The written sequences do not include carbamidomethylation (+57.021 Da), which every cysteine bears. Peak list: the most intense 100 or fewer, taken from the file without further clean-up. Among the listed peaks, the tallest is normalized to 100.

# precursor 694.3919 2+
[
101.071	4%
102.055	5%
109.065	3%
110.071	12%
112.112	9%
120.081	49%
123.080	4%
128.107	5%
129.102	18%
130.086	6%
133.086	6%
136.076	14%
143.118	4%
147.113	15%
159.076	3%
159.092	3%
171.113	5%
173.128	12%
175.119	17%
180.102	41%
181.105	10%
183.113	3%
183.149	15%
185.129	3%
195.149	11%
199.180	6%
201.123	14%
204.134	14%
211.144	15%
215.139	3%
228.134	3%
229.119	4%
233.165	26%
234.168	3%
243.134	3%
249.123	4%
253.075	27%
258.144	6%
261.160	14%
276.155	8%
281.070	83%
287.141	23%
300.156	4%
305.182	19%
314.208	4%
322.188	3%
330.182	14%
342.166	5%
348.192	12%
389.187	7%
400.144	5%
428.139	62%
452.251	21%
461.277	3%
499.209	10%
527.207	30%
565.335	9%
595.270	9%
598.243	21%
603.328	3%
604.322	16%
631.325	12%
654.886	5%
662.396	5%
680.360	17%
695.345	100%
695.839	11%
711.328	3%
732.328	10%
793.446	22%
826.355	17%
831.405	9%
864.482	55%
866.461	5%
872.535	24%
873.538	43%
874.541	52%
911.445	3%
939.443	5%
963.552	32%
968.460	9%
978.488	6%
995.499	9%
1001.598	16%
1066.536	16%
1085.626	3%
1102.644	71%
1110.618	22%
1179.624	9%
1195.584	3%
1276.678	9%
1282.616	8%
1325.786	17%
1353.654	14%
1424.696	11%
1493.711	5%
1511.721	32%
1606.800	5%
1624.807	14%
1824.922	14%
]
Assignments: y1 +R = 175.12 | y2 +F = 322.19 | y5 +NLI = 662.40 | y7 +PI = 872.54 | b2 +(ac)-IM = 287.14 | a1 = 128.11 | immonium Q = 101.07 | immonium F = 120.08
Peptide: (ac)-IMTQPINLIFR
Match probability: 0.35
Precursor neutral mass: 1386.769 Da

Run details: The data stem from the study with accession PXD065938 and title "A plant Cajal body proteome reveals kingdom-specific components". The analysed material came from Nicotiana benthamiana. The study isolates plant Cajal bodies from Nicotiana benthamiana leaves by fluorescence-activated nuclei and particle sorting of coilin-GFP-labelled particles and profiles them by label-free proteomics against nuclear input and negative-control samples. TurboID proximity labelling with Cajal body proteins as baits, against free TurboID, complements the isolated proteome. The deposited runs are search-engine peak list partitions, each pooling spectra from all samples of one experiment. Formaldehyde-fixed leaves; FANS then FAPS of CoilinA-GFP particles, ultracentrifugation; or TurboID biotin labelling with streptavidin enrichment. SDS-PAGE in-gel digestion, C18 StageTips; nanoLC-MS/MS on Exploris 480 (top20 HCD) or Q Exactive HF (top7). The sample: material: leaf nuclear fractions and isolated Cajal bodies; extract: fluorescence-activated sorted nuclei and particles, crosslink reversed; method: label-free, Orbitrap Exploris 480, top20 HCD; pooled peak list. The proteins had been digested by trypsin. Charge deconvolution was applied to those fragments whose charge was readable.